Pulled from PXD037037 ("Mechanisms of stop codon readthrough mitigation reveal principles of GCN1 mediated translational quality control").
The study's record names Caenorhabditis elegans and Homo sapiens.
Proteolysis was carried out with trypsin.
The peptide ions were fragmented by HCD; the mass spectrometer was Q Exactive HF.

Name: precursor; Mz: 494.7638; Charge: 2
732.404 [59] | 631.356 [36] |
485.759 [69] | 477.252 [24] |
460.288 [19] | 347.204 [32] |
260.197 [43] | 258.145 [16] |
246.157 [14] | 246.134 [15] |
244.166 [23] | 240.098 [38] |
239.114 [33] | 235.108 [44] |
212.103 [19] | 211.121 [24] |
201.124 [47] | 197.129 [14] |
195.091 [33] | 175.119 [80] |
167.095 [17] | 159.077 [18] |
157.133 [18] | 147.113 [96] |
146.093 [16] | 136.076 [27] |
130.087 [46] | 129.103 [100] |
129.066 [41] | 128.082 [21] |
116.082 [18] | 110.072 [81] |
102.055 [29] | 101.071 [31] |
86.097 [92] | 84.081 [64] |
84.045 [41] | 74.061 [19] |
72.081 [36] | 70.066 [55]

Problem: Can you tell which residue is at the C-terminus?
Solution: R (arginine).

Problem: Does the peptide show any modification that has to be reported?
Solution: The answer is no.

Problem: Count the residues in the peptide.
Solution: 9 residues.

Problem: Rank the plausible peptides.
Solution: {"QQTGNLTAR": "99%"}

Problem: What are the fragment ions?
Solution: imm(T) 74.061; imm(Q-NH3) 84.045; imm(L/I) 86.097; a1 101.071; y1 175.119; b2-H2O 239.114; b2-NH3 240.098; y2 246.157; y3 347.204; y4 460.288; precursor-H2O²⁺ 485.759; y6 631.356; y7 732.404